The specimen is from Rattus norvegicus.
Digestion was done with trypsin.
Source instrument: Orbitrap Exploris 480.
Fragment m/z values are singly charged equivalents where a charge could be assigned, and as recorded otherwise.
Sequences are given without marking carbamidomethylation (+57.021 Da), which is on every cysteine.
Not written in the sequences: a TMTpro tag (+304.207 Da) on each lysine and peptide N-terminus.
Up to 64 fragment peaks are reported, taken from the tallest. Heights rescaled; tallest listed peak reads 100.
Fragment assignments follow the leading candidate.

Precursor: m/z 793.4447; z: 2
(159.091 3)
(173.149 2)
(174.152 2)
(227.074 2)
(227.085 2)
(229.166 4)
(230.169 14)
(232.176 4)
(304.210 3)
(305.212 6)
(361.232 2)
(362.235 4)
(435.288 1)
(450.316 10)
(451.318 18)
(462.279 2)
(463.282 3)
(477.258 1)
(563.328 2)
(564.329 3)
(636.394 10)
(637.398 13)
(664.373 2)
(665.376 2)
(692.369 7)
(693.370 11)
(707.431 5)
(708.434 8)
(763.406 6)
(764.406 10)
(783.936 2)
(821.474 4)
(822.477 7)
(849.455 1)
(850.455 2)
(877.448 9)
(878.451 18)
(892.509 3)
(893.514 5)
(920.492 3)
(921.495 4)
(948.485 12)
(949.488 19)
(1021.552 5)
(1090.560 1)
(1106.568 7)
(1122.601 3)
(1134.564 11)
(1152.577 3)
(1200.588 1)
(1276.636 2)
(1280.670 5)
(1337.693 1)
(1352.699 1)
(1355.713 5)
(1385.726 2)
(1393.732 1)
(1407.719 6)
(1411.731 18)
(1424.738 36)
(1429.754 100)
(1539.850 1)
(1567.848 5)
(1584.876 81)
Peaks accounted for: 451.318 y1 | 637.398 y2 | 708.434 y3 | 822.477 y4 | 893.514 y5 | 362.235 b1 | 463.282 b2 | 564.329 b3 | 693.370 b4 | 764.406 b5 | 878.451 b6 | 949.488 b7 | 1106.568 y7-NH3 | 435.288 a2 | 665.376 a4 | 850.455 a6 | 921.495 a7 | 159.091 imm. W | 305.212 tag ion
Best candidate: GTTEANAWK
Est. probability: 99%
Chemical formula: C58[13C]14H114N14[15N]4O21
Mass error: -0.5 ppm
Share of listed intensity explained: 26%
Backbone bonds with an ion: 8 of 8
From protein: Streptavidin (P22629)
Residues: 137-145
Protein's organism: Streptomyces avidinii
Precursor neutral mass: 1584.875 Da
Order not shown by the fragments: none